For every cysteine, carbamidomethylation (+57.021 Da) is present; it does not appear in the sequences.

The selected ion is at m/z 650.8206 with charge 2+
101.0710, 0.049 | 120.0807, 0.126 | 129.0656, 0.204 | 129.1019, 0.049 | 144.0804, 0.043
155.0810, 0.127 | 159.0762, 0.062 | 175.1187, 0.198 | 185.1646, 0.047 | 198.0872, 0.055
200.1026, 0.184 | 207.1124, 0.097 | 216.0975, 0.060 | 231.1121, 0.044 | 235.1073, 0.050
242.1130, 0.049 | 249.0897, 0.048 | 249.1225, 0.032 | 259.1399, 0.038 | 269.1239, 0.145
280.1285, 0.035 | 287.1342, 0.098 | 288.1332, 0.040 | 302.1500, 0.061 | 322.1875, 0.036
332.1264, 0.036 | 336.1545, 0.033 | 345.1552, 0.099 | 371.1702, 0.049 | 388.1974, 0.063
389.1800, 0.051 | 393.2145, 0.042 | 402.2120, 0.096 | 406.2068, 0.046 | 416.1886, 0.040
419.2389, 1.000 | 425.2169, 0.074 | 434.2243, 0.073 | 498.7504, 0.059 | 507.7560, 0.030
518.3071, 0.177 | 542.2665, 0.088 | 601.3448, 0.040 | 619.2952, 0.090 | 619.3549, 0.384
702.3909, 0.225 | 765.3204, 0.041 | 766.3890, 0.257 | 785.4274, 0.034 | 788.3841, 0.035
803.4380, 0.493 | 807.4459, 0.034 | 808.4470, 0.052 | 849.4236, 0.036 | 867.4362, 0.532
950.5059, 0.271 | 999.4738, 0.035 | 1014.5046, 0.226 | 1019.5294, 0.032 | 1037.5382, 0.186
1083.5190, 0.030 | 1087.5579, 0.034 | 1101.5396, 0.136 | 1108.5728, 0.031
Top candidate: AGASFTM[Oxidation]TVPFR
Posterior probability: 0.99
Calculated mass: 1299.6282 Da
Precursor mass error: -1.2 ppm
Cleavages seen: 10 of 11
Source protein: Titin (TTN, Q8WZ42)
Location: 27127-27138
Taxon: Homo sapiens
Observed mass: 1299.627 Da
Residues whose order the peaks leave open: A1-G2
Ions assigned:
101.0710,a2
120.0807,Imm-F
129.0656,b2
159.0762,int. AS
175.1187,y1
198.0872,int. GAS-H2O
200.1026,b3
207.1124,int. SF-CO
216.0975,int. GAS
231.1121,int. FT-H2O
235.1073,int. SF
249.0897,int. TM[Oxidation]
249.1225,int. FT
259.1399,a4
269.1239,b4-H2O
287.1342,b4
322.1875,y2
336.1545,int. SFT
402.2120,y3-NH3
416.1886,b5-H2O
419.2389,y3
425.2169,y7-H2O++
434.2243,y7++
498.7504,y8-H2O++
507.7560,y8++
518.3071,y4
542.2665,y9-H2O++
601.3448,y5-H2O
619.3549,y5
702.3909,y6-CH4SO
765.3204,b8-H2O
766.3890,y6
803.4380,y7-CH4SO
849.4236,y7-H2O
867.4362,y7
950.5059,y8-CH4SO
1014.5046,y8
1037.5382,y9-CH4SO
1083.5190,y9-H2O
1101.5396,y9
1108.5728,y10-CH4SO

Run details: The sample analysed here came from Homo sapiens. Experimental condition: material: right atrium biopsy; clinical group: mitral valve regurgitation; fraction: 12. The digesting enzyme was trypsin. Fragmentation by HCD; spectra measured on Q Exactive.